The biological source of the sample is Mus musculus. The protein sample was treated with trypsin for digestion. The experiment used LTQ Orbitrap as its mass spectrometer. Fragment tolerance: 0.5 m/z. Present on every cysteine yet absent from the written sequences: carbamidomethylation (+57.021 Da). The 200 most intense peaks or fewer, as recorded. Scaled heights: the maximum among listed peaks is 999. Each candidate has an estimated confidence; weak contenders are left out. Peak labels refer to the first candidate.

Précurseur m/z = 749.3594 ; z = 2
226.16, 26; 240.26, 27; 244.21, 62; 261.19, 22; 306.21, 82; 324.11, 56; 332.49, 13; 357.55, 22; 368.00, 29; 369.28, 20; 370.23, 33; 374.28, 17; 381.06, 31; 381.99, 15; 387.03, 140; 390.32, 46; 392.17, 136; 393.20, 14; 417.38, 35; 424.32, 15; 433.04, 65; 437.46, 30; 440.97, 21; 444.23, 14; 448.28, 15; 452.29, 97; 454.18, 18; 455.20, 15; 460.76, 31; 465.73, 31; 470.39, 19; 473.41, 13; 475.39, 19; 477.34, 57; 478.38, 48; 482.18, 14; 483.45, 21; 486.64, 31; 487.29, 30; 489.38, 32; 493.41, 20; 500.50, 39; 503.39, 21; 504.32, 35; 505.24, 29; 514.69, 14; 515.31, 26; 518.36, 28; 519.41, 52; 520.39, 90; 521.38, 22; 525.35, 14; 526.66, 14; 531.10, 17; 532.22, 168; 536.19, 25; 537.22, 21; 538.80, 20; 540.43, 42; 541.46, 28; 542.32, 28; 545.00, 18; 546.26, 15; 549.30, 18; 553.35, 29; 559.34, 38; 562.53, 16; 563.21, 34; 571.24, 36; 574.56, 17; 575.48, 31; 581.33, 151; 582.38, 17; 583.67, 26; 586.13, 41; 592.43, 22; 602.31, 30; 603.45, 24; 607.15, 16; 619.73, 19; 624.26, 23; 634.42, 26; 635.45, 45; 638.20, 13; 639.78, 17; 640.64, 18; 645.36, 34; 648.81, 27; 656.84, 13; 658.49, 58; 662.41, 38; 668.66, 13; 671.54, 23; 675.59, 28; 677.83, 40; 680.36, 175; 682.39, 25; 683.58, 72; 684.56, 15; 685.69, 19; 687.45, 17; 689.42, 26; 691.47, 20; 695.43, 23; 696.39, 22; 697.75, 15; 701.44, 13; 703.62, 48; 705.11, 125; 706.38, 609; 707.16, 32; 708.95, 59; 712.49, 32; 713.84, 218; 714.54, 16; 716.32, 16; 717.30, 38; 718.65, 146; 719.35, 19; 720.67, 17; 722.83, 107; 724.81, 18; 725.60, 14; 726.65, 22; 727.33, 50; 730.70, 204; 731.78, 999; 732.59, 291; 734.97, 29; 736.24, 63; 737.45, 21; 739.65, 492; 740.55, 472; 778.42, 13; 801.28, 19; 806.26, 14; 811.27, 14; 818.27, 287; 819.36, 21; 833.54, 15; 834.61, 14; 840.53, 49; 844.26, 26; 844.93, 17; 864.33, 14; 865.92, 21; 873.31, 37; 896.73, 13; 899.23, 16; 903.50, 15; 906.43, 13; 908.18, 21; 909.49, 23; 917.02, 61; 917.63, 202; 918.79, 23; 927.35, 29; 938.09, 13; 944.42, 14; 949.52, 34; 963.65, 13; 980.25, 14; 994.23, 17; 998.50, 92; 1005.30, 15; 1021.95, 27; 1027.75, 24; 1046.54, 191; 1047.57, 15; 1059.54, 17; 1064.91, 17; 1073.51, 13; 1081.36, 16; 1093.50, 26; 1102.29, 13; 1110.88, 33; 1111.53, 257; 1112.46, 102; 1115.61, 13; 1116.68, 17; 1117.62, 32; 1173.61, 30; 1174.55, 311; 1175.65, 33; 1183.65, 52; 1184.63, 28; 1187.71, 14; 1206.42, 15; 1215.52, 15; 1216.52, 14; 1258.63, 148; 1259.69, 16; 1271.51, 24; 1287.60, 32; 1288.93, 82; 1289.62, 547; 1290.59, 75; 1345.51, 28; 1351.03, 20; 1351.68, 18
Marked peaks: 240.26 = y2; 387.03 = y3; 500.50 = y4; 658.49 = y6; 818.27 = y7; 917.63 = y8; 1046.54 = y9; 1117.62 = y10; 1174.55 = y11; 1289.62 = y12; 713.84 = y13²⁺; 324.11 = b3; 381.06 = b4; 452.29 = b5; 581.33 = b6; 680.36 = b7; 927.35 = b9; 998.50 = b10; 1111.53 = b11; 1258.63 = b12; 1345.51 = b13; 705.11 = y13-H2O²⁺; 306.21 = b3-H2O; 563.21 = b6-H2O; 662.41 = b7-H2O; 909.49 = b9-H2O; 1093.50 = b11-H2O; 582.38 = b6+i; 819.36 = y7+i; 918.79 = y8+i; 1047.57 = y9+i; 1112.46 = b11+i; 1175.65 = y11+i; 1259.69 = b12+i; 1290.59 = y12+i
Putative peptide: AHDGAEVCSAIFSK[Label:13C(6)], firm
Modified residues: a heavy SILAC label on K14; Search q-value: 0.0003; Organism: Mus musculus